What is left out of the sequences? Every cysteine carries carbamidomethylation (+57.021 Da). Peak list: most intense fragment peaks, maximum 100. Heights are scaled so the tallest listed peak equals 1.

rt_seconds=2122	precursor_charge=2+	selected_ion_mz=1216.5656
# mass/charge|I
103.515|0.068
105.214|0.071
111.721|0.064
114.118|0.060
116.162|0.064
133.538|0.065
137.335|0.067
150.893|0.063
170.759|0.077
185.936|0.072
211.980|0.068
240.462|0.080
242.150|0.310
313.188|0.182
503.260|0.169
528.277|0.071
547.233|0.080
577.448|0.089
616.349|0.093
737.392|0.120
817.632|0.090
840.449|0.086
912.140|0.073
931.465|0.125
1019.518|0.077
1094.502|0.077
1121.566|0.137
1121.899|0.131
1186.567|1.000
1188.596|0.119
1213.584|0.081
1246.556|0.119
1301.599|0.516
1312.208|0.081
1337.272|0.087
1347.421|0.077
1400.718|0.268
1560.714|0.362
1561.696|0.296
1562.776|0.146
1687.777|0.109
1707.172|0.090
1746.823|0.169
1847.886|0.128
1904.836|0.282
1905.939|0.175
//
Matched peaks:
mz,ion
242.150,b2
313.188,b3
503.260,y5
528.277,b6
547.233,internal-TWCV
616.349,y6
931.465,y9
1186.567,y12
1246.556,b12
1301.599,y13
1560.714,y15
1904.836,y18
First choice: LQASGAGTWCVDPASGEELRPGSS
Conf.: 0.90
PTMs: only the fixed ones
Formula: C101H158N30O38S
Mass error: +3.8 ppm
Bonds covered: 9 of 23
Protein: Thyroglobulin (TG, P01266)
Organism: Homo sapiens
Order taken from the database: L1-Q2, S4-A6, G7-W9, C10-V11, P13-S15, G16-E18, R20-S24

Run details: Sample: Homo sapiens. Note that fragmentation was by HCD.